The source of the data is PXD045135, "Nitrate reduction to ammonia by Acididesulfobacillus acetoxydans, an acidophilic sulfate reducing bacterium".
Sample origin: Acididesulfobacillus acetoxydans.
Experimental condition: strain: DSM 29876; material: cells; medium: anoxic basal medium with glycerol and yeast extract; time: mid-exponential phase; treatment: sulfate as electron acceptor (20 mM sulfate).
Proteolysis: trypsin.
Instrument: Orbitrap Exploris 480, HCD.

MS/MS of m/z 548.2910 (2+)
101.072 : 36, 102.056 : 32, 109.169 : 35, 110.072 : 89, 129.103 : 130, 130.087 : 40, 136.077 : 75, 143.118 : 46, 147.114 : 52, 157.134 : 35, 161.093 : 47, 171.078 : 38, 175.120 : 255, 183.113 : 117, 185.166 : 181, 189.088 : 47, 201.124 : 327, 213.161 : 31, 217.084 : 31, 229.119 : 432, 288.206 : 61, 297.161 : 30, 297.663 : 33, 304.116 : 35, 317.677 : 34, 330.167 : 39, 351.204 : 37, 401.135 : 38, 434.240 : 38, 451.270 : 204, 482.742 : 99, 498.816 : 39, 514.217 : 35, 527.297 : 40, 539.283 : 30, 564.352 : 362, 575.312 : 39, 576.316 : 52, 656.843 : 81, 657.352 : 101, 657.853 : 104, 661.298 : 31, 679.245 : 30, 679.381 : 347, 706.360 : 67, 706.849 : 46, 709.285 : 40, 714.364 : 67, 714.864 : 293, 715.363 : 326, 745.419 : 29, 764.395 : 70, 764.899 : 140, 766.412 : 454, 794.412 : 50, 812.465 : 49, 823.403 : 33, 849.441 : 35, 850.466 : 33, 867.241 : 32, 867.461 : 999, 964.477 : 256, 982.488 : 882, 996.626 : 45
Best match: IDTSDIYIR
Assignment confidence: 99%
Modified residues: none; Chemical formula: C48H78N12O17; Theoretical neutral mass: 1094.5608 Da; Precursor mass error: +6.1 ppm; Intensity explained: 63%; Bond coverage: 8 of 8; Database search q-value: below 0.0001; Organism: Acididesulfobacillus acetoxydans; Measured neutral mass: 1094.567 Da; Order not fixed by the main ion series: none
Annotated peaks:
y1 175.120
y2 288.206
y3 451.270
y4 564.352
y5 679.381
y6 766.412
y7 867.461
y8 982.488
b2 229.119
b3 330.167
y8-H2O 964.477
y8-H2O++ 482.742
b5-H2O 514.217
a2 201.124
precursor-H2O++ 539.283
internal TS-CO 161.093
internal TS-H2O 171.078
internal TS 189.088
internal DT 217.084
internal DTS 304.116
imm(Y) 136.077